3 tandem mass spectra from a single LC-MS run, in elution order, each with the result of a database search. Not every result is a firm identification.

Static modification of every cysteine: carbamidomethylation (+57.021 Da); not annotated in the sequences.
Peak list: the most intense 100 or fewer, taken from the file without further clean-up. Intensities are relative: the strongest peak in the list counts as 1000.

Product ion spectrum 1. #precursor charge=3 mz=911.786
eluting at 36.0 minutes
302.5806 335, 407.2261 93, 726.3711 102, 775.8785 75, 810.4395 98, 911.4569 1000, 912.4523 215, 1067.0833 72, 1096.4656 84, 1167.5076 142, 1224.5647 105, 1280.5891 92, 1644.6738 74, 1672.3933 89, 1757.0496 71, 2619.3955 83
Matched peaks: y3 (407.2261); y9 (1096.4656); y10 (1167.5076); y11 (1280.5891); b8 (810.4395); b12 (1224.5647); b14 2+ (726.3711)
Candidate: EGIRPVASPSDDKVIANACESQPYK with an M+2 precursor, very likely
Molecular formula: C116H187N33O41S; Bonds covered: 6 of 24; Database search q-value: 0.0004

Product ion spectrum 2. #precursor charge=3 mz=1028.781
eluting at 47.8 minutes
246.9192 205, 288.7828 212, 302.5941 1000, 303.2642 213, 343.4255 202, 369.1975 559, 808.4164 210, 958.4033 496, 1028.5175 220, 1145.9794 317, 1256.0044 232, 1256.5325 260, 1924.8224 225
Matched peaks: y3 (369.1975); y15 2+ (958.4033); y18 2+ (1145.9794); y20 2+ (1256.0044); y7-H2O (808.4164)
Candidate: TLTEQGYIM[Oxidation]DDDCNRQWDQLTDHGR with an M+1 precursor, toss-up

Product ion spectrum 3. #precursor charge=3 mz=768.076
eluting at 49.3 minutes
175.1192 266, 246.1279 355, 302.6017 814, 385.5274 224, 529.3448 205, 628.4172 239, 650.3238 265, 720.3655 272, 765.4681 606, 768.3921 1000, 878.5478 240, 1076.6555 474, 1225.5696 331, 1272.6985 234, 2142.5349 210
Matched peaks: y1 (175.1192); y4 (529.3448); y5 (628.4172); y6 (765.4681); y7 (878.5478); y9 (1076.6555); b12 (1225.5696); a2 (246.1279)
Candidate: CLTAAHAIDASNPTLHVQILR with an M+1 precursor, very likely
Molecular formula: C99H165N31O30S; Bonds covered: 6 of 20; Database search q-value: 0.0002

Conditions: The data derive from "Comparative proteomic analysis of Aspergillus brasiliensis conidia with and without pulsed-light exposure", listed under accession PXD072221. The origin of the sample is Aspergillus brasiliensis CBS 101740. Shotgun proteomics compared Aspergillus brasiliensis conidia exposed to a high-fluence pulsed-light treatment (xenon lamp) with untreated conidia, to assess molecular alterations such as oxidative damage. Four biological replicates per condition, label-free. Conditions of this sample: strain: CBS 101740; material: conidia; treatment: untreated control; dose: 0 J/cm2. The peptides result from digestion with trypsin. Instrument = Q Exactive HF.